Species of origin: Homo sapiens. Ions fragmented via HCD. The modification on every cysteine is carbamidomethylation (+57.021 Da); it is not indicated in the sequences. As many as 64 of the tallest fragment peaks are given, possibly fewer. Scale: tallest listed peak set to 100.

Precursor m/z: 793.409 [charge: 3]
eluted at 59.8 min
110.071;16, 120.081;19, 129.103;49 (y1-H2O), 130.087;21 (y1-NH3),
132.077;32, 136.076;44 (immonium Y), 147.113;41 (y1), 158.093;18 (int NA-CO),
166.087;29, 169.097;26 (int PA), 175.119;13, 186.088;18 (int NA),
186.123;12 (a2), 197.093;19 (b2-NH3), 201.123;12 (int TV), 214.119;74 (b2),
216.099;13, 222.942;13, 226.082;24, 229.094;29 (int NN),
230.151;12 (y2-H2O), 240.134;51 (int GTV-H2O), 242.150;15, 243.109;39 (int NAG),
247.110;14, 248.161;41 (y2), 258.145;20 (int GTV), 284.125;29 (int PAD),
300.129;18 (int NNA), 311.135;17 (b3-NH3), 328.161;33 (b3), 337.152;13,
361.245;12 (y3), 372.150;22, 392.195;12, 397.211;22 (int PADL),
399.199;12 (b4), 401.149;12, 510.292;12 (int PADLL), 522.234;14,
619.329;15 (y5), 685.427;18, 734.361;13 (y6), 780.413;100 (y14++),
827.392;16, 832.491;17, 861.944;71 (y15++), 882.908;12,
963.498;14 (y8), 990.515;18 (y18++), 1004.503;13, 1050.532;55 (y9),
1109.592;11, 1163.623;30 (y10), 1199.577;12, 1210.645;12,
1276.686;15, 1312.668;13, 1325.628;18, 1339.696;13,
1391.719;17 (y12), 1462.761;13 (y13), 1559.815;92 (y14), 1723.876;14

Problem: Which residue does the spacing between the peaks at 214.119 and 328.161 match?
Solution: Spacing 114.042 -> asparagine (N), residue mass 114.043.

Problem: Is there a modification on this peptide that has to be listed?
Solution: No.

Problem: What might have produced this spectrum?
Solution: VNNAGTVYPADLLSTKDEEITK (99%)